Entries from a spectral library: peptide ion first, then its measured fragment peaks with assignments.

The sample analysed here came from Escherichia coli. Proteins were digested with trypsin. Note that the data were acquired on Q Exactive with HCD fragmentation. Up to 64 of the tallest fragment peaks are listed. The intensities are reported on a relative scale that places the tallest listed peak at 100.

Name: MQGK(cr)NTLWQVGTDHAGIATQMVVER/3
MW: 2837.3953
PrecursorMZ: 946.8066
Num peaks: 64
101.071 10 immonium Q
104.053 48 immonium M
110.072 18 immonium H
120.081 14
129.103 18
136.076 14
147.113 7
149.074 29
152.107 100
159.092 14 immonium W
169.134 10
175.119 18 y1
201.123 6
204.135 6
216.098 7 NT internal
243.077 12 b2-NH3
254.150 14 GK(cr) internal
260.107 29 b2
311.171 8 K(cr)N internal
315.144 8 WQ internal
317.129 7 b3
319.161 9
329.182 6 NTL internal
334.155 8
365.184 6
368.194 7 GK(cr)N internal
369.177 7
382.210 6 QGK(cr) internal
401.130 13
403.231 8 y3
419.140 8
500.199 11
513.247 7 b4
518.211 7
656.345 10 y12 2+
703.399 10
792.892 14 y15 2+
842.430 15 y16 2+
862.445 12 y7
897.453 14 y17-H2O 2+
906.457 9 y17 2+
933.483 23 y8
948.464 12
999.497 27 y18 2+
1056.039 16 y19 2+
1094.588 12
1103.588 28 y10
1106.567 12 y20 2+
1154.572 6 y21-H2O 2+
1155.098 6
1155.579 6
1163.588 17 y21 2+
1174.626 19 y11
1176.632 14
1275.699 9
1281.656 7
1290.163 13 y23 2+
1311.686 14 y12
1322.683 6
1374.756 9
1426.712 6 y13
1584.782 17 y15
1683.870 6
1684.842 7
Match confidence: secure, 99%

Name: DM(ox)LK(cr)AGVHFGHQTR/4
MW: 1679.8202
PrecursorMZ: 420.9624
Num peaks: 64
101.071 3 immonium Q
102.055 3
110.072 66 immonium H
120.081 10 immonium F
129.102 44
130.087 13
136.076 11
140.144 4
147.113 12
152.107 100
154.050 5
166.062 3
169.134 9
171.076 14
173.092 6
175.119 16 y1
181.060 6
182.045 34
193.612 5 y3-H2O 2+
197.129 3
199.072 14 b2-CH4SO
217.137 3
226.114 2
235.107 2
240.172 8 K(cr)A-CO internal
245.077 2
246.043 5
246.182 2
251.148 3
257.139 6 HF-CO internal
263.070 10 b2
268.166 2 K(cr)A internal
271.146 7 y4 2+
276.169 11 y2
285.135 7 HF internal
294.157 3 GVH internal
294.817 8 y7 3+
308.163 2
325.186 3 K(cr)AG internal
331.990 2
337.199 2
365.194 4 AGVH internal
370.526 5 y10 3+
373.190 9 y6 2+
381.249 4 LK(cr)A internal
386.215 2 y3-H2O
387.200 6 y3-NH3
396.204 3
404.225 26 y3
404.963 5 precursor-CH4SO 4+
435.898 6 y11 3+
441.720 31 y7 2+
484.323 3
519.766 12 y9 2+
541.284 6 y4
546.770 2 y10-NH3 2+
555.284 24 y10 2+
560.276 4
598.302 26 y5
640.433 3
648.816 5
653.344 8 y11 2+
745.375 26 y6
882.429 6 y7
Match confidence: secure, 99%

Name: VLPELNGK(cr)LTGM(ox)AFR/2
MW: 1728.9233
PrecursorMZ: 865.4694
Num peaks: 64
119.082 10
152.107 34
175.119 18 y1
185.165 34 a2
195.077 3
199.108 44
212.103 3
213.160 14 b2
227.103 100
230.114 44
322.188 9 y2
326.171 8
340.187 44 LPE internal
342.204 3
343.198 20
368.193 9 NGK(cr) internal
393.223 12 y3
397.208 2 y7-H2O 2+
437.205 5
439.255 7 b4
454.229 17 PELN internal
476.268 5
481.279 3 LNGK(cr) internal
511.250 6 PELNG internal
533.281 14 y5-CH4SO
540.263 3 y4
547.306 7
597.280 19 y5
634.328 19 y6-CH4SO
690.347 5
698.330 36 y6
707.373 8 PELNGK(cr) internal
718.382 6
718.887 11
719.378 9
727.396 20 y13-CH4SO 2+
727.894 21 y13-CH4SO 2+ M+1
747.416 23 y7-CH4SO
750.387 7 y13-H2O 2+
750.882 13 y13-NH3 2+
759.393 42 y13 2+
803.437 3
811.415 35 y7
872.468 6
874.473 6
943.525 12
944.522 15
1000.561 22 y9-CH4SO
1007.529 9 y8
1057.588 9
1064.555 24 y9
1114.604 28 y10-CH4SO
1161.576 2 y10-NH3
1178.598 28 y10
1227.698 16
1271.678 5
1272.675 8
1291.676 14 y11
1356.710 7
1384.760 2
1385.764 5
1420.703 3
1453.774 17 y13-CH4SO
1517.789 9 y13
Match confidence: secure, 99%